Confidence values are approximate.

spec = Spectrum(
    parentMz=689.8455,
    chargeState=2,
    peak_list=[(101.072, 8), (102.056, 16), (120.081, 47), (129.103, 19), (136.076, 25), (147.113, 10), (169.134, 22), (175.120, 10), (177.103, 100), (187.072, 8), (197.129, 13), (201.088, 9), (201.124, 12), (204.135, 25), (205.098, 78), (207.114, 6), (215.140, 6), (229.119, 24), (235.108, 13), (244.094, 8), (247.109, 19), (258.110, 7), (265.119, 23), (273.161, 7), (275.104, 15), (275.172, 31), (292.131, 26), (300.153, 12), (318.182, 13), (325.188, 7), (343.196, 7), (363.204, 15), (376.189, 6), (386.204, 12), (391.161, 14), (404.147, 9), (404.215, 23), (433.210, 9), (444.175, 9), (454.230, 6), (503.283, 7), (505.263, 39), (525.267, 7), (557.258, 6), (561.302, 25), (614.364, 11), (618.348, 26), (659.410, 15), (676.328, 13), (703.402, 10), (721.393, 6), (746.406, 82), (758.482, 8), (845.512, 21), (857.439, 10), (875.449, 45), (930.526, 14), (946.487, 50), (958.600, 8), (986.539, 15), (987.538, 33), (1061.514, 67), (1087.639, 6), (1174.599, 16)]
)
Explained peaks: Imm-E = 102.056; Imm-F = 120.081; y1-H2O = 129.103; y1 = 147.113; a2 = 177.103; internal DA = 187.072; internal LT-H2O = 197.129; internal AE = 201.088; internal LD-CO = 201.124; y2 = 204.135; b2 = 205.098; internal LT = 215.140; internal LD = 229.119; internal AEG = 258.110; y3 = 275.172; b3 = 318.182; internal GALT = 343.196; internal FLD = 376.189; y4-H2O = 386.204; y4 = 404.215; b4 = 433.210; y5 = 505.263; y6 = 618.348; y8 = 746.406; y9-H2O = 857.439; y9 = 875.449; y10 = 946.487; y11 = 1061.514; y12 = 1174.599
Rank 1: GFLDAEGALTEAGK
How sure: 0.99
Next best: none
Cleavages seen: 11 of 13; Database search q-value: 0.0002; From protein: SalK (SRIMR7_05920, A0ABY3YUM4); Taxon: Streptomyces rimosus; Stretches of unproven order: G1-F2, G7-A8

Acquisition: The sample is from Streptomyces rimosus subsp. rimosus. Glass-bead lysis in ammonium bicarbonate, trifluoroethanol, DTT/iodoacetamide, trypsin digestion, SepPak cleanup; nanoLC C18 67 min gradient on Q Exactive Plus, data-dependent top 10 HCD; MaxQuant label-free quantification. Sample conditions: material: cells. The proteins underwent trypsin digestion. Fragments with a clear isotope pattern were recalculated as singly charged ions.